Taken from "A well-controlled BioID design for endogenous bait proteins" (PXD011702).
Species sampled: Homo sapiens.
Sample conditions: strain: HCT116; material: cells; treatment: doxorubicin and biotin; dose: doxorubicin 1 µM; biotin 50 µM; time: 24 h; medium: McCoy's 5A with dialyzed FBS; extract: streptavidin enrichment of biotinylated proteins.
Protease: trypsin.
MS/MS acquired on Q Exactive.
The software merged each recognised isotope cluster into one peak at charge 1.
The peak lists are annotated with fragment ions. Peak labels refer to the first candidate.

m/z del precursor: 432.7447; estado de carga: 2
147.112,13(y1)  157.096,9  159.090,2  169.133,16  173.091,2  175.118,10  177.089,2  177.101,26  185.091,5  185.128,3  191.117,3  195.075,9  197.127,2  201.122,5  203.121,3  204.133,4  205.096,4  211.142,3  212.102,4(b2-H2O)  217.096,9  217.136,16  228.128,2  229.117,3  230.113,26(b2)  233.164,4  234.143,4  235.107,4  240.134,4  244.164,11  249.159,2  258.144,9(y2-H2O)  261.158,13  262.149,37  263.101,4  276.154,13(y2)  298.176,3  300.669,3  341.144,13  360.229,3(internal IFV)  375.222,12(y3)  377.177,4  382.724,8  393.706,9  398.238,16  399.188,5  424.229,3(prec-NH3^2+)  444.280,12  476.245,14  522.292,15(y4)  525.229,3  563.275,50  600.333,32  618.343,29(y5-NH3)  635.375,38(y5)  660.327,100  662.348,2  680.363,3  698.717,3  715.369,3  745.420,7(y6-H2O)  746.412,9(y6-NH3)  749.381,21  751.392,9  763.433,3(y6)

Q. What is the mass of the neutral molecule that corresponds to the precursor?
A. 863.475 Da, which is the difference m/z − 1.00728 multiplied by 2.

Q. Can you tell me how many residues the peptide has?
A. 7 amino acid residues.

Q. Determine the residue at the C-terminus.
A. Lysine, symbol K.

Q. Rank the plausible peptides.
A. TQIFVEK
Confidence: confident, 99%

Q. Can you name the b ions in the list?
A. b2.

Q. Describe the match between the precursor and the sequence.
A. With a calculated m/z of 432.7449, the error comes to -0.5 ppm.

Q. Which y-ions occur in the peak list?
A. y1, y2, y3, y4, y5 and y6.